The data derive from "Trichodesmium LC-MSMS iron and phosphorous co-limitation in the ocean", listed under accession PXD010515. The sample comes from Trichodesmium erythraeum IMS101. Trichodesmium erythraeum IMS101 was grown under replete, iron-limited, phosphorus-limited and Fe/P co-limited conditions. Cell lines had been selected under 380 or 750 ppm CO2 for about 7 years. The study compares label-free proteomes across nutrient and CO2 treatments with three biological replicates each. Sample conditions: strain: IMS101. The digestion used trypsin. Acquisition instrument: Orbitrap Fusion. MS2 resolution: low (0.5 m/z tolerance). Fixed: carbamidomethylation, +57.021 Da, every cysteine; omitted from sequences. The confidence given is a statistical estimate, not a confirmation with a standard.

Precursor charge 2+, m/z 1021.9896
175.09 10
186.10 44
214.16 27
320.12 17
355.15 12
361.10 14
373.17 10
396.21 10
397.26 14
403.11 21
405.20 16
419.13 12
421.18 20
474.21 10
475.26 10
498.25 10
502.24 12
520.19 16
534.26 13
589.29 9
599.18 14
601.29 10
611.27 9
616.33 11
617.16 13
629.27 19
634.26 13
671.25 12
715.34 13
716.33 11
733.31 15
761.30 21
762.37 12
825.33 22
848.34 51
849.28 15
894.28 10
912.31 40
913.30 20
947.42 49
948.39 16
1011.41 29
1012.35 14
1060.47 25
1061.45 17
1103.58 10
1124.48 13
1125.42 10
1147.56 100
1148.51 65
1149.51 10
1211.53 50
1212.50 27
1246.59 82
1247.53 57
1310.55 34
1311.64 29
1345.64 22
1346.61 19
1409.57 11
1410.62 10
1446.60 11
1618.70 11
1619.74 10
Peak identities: y1 175.09, y3 405.20, y4 534.26, y7 825.33, y8 912.31, y9 1011.41, y10 1124.48, y11 1211.53, y12 1310.55, y13 1409.57, b2 214.16, b3 361.10, b6 634.26, b7 733.31, y8-18 894.28, b6-18 616.33, b6-17 617.16, b7-18 715.34, a2 186.10, a11 1103.58, y8 13C 913.30, y9 13C 1012.35, y10 13C 1125.42, y11 13C 1212.50, y12 13C 1311.64, y13 13C 1410.62
Possible peptides:
1. NVFGDTVVSIVSGM[+15.9949]SETER [confident, 99%]
Formula: C85H139N23O33S; Precursor mass error: +1.0 ppm; Protein match: Transketolase-like (Tery_0721, Q118C1); Protein positions: 322-340